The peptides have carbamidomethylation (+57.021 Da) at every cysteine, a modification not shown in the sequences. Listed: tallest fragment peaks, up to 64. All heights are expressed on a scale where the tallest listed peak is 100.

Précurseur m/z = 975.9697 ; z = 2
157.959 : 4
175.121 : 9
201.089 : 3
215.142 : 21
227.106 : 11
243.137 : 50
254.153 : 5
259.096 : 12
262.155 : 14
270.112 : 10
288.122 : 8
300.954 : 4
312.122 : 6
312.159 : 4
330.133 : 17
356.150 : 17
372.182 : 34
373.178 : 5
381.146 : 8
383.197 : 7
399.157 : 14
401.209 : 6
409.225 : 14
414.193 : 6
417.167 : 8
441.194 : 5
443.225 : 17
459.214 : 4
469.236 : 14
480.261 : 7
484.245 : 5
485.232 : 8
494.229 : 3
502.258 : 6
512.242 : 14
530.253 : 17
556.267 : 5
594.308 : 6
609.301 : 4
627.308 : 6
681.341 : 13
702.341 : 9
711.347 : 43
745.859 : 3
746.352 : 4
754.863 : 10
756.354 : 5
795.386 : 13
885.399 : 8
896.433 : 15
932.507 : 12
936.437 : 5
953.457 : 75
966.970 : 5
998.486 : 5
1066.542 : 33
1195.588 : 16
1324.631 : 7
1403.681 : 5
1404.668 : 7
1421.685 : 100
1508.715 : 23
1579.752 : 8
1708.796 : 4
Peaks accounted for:
175.121: y(1) +R
262.155: y(2) +S
409.225: y(3) +F
480.261: y(4) +A
594.308: y(5) +N
681.341: y(6) +S
795.386: y(7) +N
896.433: y(8) +T
953.457: y(9) +G
1066.542: y(10) +L
1195.588: y(11) +E
1324.631: y(12) +E
1421.685: y(13) +P
711.347: y(13)²⁺
1508.715: y(14) +S
754.863: y(14)²⁺
1579.752: y(15) +A
1708.796: y(16) +E
243.137: b(2) +IE
372.182: b(3) +E
530.253: b(5) +AS
627.308: b(6) +P
756.354: b(7) +E
885.399: b(8) +E
998.486: b(9) +L
936.437: y(9)-NH3
1403.681: y(13)-H2O
1404.668: y(13)-NH3
702.341: y(13)-H2O²⁺
745.859: y(14)-H2O²⁺
746.352: y(14)-NH3²⁺
512.242: b(5)-H2O
609.301: b(6)-H2O
215.142: a(2)
502.258: a(5)
966.970: prec-H2O²⁺
201.089: internal EA
227.106: internal PE
259.096: internal EE
270.112: internal EAS-H2O
288.122: internal EAS
312.122: internal EEA-H2O
330.133: internal EEA
356.150: internal PEE
401.209: internal ELGT
417.167: internal EEAS
469.236: internal PEEL
Proposed peptide: IEEASPEELGTNSNAFSR 99%
Mods: none | Formula: C81H127N23O33 | Mass error: +14.4 ppm | Matched intensity: 86% | Bond coverage: 16 of 17 | Species: Brochothrix thermosphacta | Neutral mass: 1949.925 Da

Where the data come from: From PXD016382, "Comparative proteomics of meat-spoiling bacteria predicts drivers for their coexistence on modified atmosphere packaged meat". The sample: material: bacterial cells; medium: meat simulation medium; time: exponential growth phase. Enzymatic digestion was performed using trypsin. Run on Q Exactive HF-X, fragmented with HCD.